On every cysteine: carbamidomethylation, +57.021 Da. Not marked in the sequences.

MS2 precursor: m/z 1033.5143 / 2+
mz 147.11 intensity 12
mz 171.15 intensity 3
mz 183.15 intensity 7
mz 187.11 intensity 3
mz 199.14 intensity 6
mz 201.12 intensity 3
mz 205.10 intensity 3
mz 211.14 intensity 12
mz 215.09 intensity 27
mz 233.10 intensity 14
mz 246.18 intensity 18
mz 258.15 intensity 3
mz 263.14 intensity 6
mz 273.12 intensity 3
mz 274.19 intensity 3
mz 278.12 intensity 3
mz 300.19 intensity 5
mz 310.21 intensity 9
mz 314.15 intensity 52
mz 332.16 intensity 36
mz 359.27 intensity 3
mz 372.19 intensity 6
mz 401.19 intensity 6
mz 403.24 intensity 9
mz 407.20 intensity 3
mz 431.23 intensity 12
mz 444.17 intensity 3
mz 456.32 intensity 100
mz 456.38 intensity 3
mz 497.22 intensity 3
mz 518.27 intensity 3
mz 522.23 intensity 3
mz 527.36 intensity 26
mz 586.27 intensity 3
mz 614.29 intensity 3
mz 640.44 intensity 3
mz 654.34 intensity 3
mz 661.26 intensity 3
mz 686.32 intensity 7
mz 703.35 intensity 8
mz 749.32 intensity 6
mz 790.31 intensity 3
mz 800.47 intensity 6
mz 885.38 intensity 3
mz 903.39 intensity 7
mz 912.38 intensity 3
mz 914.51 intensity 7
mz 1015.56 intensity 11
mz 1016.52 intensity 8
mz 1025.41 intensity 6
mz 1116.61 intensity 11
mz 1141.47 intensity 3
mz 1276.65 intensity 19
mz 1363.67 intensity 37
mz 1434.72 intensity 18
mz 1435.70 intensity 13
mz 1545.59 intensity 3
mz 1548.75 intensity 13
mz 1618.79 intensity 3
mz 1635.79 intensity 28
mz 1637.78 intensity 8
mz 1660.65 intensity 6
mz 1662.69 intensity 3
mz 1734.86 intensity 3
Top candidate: MTVVSNASCTTNCLAPLVK, near certain, 99%
Modified residues: only the fixed ones; Elemental formula: C85H148N24O29S3; Theoretical neutral mass: 2065.0006 Da; Share of listed intensity explained: 82%; Bonds covered: 17 of 18; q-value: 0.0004; Taxon: Nematostella vectensis; Peptide ends: one end was not made by the enzyme
Peaks accounted for: y1 = 147.11, VV-CO internal = 171.15, PL-CO internal = 183.15, VS internal = 187.11, VV internal = 199.14, TV internal = 201.12, a2 = 205.10, PL internal = 211.14, b2-H2O = 215.09, b2 = 233.10, y2 = 246.18, SNA internal = 273.12, TVV internal = 300.19, PLV internal = 310.21, b3-H2O = 314.15, b3 = 332.16, y3 = 359.27, VSNA internal = 372.19, a4 = 403.24, b4 = 431.23, y4 = 456.32, b5 = 518.27, y5 = 527.36, b6-H2O = 614.29, y6 = 640.44, b7-NH3 = 686.32, b7 = 703.35, y7 = 800.47, y8 = 914.51, y9 = 1015.56, y10 = 1116.61, y11 = 1276.65, y12 = 1363.67, y13 = 1434.72, y14 = 1548.75, y15 = 1635.79, y16 = 1734.86

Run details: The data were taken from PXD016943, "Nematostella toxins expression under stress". Organism(s): Nematostella vectensis. Recorded for this sample: material: whole polyps (3 females pooled); strain: North Carolina population; treatment: control (20 °C, normal conditions). Digestion of the proteins employed trypsin. Instrument: Q Exactive (fragmentation by HCD).